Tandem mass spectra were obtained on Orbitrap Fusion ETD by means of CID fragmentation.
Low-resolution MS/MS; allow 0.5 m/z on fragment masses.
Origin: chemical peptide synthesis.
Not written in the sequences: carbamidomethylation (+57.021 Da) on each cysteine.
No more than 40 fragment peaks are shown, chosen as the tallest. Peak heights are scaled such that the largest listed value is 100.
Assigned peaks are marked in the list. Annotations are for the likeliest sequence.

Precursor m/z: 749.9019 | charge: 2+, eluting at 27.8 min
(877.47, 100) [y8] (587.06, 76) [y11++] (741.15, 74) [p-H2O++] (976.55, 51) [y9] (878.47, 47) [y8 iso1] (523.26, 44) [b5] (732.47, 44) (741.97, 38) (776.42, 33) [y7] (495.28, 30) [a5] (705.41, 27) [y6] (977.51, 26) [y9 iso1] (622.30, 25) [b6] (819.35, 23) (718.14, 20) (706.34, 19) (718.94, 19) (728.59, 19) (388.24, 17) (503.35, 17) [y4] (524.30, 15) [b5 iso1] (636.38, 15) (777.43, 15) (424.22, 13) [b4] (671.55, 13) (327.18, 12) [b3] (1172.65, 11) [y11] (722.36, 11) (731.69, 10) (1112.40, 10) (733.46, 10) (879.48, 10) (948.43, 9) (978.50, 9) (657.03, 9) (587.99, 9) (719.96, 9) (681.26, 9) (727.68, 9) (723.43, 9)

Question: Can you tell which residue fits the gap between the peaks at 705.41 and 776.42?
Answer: The residue mass of alanine (A) is 71.04, which matches the gap of 71.01.

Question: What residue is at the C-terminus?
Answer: Arginine, i.e. R.

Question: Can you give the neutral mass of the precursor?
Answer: Taking the proton mass 1.00728 off the m/z and then multiplying by 2 gives 1497.789 Da.

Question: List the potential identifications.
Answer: (pyro)-QSQPVVTASDISKR, strong

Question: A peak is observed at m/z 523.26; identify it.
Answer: m/z 523.26 is b5: the first 5 residues (QSQPV), charge 1+.

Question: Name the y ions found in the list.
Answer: y4, y6, y7, y8, y9 and y11.

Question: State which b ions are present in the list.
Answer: b3, b4, b5 and b6.

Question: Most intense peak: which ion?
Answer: mz=877.47; ion=y8; description=the last 8 residues (TASDISKR), charge 1+